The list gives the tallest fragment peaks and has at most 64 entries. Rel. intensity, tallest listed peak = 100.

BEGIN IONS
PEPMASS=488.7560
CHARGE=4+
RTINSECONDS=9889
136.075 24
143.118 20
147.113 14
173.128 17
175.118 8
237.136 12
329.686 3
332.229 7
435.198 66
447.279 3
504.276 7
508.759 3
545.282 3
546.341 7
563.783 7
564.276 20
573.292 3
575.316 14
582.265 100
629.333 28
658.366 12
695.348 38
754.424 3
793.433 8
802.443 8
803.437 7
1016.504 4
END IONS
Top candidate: RYDFILQDFHLGDGKK
Posterior probability: 99%
Close rivals: none close
Modifications: none | Theoretical neutral mass: 1950.9952 Da | Share of listed intensity explained: 72% | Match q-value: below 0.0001 | Protein's organism: Pseudomonas putida | Stretches of unproven order: R1-D3, L6-Q7, D8-F9, H10-L11, G12-D13, G14-K15
Peak identities: 136.075 [Imm-Y] | 147.113 [y1+] | 332.229 [y3+] | 435.198 [b3+] | 504.276 [y5+] | 508.759 [y9++] | 563.783 [y10-H2O++] | 564.276 [y10-NH3++] | 582.265 [b4+] | 629.333 [y11++] | 695.348 [b5+] | 754.424 [y7+] | 1016.504 [y9+]

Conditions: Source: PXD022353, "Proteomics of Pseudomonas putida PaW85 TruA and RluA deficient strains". The sample originates from Pseudomonas putida KT2440. Experimental condition: strain: PaW85 (KT2440 isogenic); material: whole cells; genotype: rluA deletion; medium: M9 glucose + casamino acids; time: mid-log phase. Protease used: trypsin. Instrument = LTQ Orbitrap XL.